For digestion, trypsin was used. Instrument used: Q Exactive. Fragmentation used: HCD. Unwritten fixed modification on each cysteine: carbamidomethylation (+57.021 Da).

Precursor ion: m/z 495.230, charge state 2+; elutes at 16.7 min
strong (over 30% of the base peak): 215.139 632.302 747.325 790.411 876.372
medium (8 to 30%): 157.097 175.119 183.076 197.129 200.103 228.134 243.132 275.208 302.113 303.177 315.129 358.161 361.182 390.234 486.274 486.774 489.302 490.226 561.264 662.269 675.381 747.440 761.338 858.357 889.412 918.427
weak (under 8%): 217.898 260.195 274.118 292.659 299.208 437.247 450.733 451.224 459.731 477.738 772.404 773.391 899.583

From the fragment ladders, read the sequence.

From precursor m/z 495.230 and charge 2+, the neutral mass comes to 988.445 Da.

Stepping through the y ions from the C-terminus, beginning from water plus a proton (19.018):
y1 175.119: +156.101 = R
y ion 361.182: +186.063 = possibly W, or A + D, or E + G
y ion 490.226: +129.044 = E
y ion 561.264: +71.038 = A
y ion 632.302: +71.038 = A
y ion 747.325: +115.023 = D
y ion 876.372: +129.047 = E
What remains between the final y ion and the whole peptide (MH+)? 113.08 = L/I

For the b series, read from the N-terminus and start from a proton (1.007):
b2 243.132: +242.125 = possibly E + L/I, or K + N
b3 358.161: +115.029 = D

That gives LEDAAE(186.063 Da)R; these steps do not settle the rest. Each L may be isoleucine.

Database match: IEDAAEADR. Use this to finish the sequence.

AD accounts for the 186.063 gap (calc. 186.064).
Whole peptide: calculated 988.446 Da, measured 988.445.

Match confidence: 99%
Assignments:
747.325: y7
215.139: a2
876.372: y8
632.302: y6
243.132: b2
175.119: y1
561.264: y5
490.226: y4
361.182: y3
358.161: b3
858.357: y8-H2O
Further peaks fit a co-eluting peptide: AQDWVDKK (2+, m/z 495.26): b2 200.103, y2 275.208, b3 315.129, y3 390.234, y4 489.302, y5 675.381, y6 790.411